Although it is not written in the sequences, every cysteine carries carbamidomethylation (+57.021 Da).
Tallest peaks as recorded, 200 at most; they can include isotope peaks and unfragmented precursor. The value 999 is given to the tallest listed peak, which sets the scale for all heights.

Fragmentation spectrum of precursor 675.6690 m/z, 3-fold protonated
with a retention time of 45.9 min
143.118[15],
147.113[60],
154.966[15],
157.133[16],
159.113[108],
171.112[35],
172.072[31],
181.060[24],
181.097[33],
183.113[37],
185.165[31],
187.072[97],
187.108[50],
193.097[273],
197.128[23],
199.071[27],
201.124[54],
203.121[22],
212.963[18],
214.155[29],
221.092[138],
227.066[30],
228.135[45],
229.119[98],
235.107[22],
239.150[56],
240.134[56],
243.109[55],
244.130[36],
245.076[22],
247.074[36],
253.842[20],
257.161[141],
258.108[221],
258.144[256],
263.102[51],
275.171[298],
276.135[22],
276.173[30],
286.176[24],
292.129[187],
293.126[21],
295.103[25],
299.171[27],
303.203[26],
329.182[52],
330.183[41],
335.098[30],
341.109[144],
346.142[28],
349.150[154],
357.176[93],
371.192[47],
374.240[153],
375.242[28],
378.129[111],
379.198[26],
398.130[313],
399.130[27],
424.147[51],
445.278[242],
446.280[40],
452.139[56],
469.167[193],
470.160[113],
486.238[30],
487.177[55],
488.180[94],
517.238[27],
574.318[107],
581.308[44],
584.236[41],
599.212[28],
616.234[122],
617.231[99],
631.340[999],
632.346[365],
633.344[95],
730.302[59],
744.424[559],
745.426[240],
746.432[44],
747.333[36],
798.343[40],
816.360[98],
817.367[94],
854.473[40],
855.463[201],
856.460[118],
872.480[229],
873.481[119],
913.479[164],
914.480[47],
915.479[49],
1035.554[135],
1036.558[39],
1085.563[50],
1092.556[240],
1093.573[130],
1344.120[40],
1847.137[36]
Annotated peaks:
m/z 143.118: internal-IG-CO
m/z 147.113: y1
m/z 159.113: internal-SV-CO
m/z 171.112: internal-IG
m/z 172.072: internal-NG
m/z 183.113: internal-LS-H2O
m/z 187.072: internal-GE
m/z 187.108: internal-SV
m/z 193.097: internal-GY-CO
m/z 201.124: internal-LS
m/z 221.092: internal-GY
m/z 227.066: b2-H2O
m/z 228.135: internal-VQ
m/z 243.109: internal-NGA
m/z 244.130: internal-SVG
m/z 245.076: b2
m/z 257.161: y2-H2O
m/z 258.108: internal-GEA
m/z 258.144: y2-NH3
m/z 275.171: y2
m/z 276.135: internal-GAF
m/z 276.173: y2 13C
m/z 292.129: internal-YQ
m/z 299.171: internal-QIG
m/z 341.109: b3-H2O
m/z 349.150: internal-GYQ
m/z 357.176: internal-GEAV
m/z 371.192: internal-IGEA
m/z 374.240: y3
m/z 375.242: y3 13C
m/z 398.130: b4-H2O
m/z 399.130: b4-H2O 13C
m/z 445.278: y4
m/z 446.280: y4 13C
m/z 469.167: b5-H2O
m/z 487.177: b5
m/z 574.318: y5
m/z 616.234: b6-H2O
m/z 617.231: b6-H2O 13C
m/z 631.340: y6
m/z 632.346: y6 13C
m/z 633.344: y6 13C2
m/z 730.302: b7-NH3
m/z 744.424: y7
m/z 745.426: y7 13C
m/z 746.432: y7 13C2
m/z 747.333: b7
m/z 816.360: b8-H2O
m/z 817.367: b8-H2O 13C
m/z 854.473: y8-H2O
m/z 855.463: y8-NH3
m/z 856.460: y8-NH3 13C
m/z 872.480: y8
m/z 873.481: y8 13C
m/z 1035.554: y9
m/z 1036.558: y9 13C
m/z 1092.556: y10
m/z 1093.573: y10 13C
Top candidate: EDNGAFLSVGYQIGEAVQK (secure, 99%)
PTMs: none
Theoretical neutral mass: 2023.9851 Da
Precursor mass error: +0.0 ppm
Residues whose order the peaks leave open: E1-D2, N3-A5, F6-L7, S8-V9

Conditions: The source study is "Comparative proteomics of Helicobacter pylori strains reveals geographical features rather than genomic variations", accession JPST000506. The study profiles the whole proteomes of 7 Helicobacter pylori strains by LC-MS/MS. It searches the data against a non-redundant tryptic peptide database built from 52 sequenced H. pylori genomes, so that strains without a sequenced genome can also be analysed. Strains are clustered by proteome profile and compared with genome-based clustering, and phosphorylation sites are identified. Conditions of this sample: organism: Helicobacter pylori. The peptides result from digestion with trypsin.